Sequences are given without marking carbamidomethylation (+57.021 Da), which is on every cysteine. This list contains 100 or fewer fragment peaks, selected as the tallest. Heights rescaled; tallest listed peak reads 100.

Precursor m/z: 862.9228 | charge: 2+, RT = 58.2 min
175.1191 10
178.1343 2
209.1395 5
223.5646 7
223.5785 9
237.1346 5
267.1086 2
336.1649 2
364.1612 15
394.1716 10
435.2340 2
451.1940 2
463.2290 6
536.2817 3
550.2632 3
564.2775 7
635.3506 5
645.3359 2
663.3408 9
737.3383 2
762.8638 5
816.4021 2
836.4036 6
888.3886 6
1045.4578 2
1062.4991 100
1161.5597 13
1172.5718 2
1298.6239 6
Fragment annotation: {"y1 +R": 175.1191, "y5": 737.3383, "y6 +V": 836.4036, "y8 +PE": 1062.4991, "y9 +V": 1161.5597, "y10 +H": 1298.6239, "y12++ +PE": 762.8638, "b5": 564.2775, "b6 +V": 663.3408, "b6-H2O": 645.3359, "a5": 536.2817, "a6": 635.3506, "internal-HV-CO": 209.1395, "internal-HV": 237.1346, "internal-EH": 267.1086, "internal-PEH": 364.1612, "internal-SPEH": 451.1940, "internal-PEHV": 463.2290}
ID: LSPEHVPEVYHFDR
Probability: 99%
Modified residues: none; Molecular formula: C79H113N21O23; Backbone bonds with an ion: 7 of 13; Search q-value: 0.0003; From protein: S-methyl-5-thioribose kinase (KK1_008044, A0A151U7P3); Location: 94-107

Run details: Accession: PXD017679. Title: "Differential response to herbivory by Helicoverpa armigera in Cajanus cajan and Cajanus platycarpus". Organism(s): Cajanus cajan. The sample: material: leaf. The digesting enzyme was trypsin. Acquired on Q Exactive HF.